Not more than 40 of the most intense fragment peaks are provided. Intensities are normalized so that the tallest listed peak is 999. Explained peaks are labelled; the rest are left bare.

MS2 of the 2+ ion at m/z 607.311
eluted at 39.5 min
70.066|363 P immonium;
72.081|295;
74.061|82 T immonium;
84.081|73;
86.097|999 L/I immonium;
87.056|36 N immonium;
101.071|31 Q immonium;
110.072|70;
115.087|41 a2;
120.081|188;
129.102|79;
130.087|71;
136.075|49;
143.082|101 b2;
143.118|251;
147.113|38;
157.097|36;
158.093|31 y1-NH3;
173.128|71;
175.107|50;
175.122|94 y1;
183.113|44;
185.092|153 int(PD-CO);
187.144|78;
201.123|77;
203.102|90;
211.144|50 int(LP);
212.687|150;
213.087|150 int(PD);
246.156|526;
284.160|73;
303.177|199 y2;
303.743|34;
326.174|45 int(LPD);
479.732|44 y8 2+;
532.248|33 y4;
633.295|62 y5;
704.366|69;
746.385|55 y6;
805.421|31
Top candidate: AALPDLTNDQR, probability 0.99
Modified residues: none; Share of listed intensity explained: 51%; From protein: Exopolysaccharide export protein/domain GumC/Wzc1 (GumC) (R53137_KAKDMLNK_00104, A0ABN9YNG7); Protein positions: 2202-2212; Organism: Fructobacillus tropaeoli; Precursor neutral mass: 1212.607 Da; Order not shown by the fragments: P4-D5, N8-D9

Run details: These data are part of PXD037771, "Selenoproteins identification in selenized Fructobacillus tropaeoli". Organism of origin: Fructobacillus tropaeoli. Recorded for this sample: strain: CRL 2034; material: cell-free extract; medium: MRSf; time: 24 h growth; extract: size-exclusion chromatography selenium peak fraction, trypsin digest. Protease for the digest: trypsin. MS/MS on Q Exactive HF, fragmentation by HCD.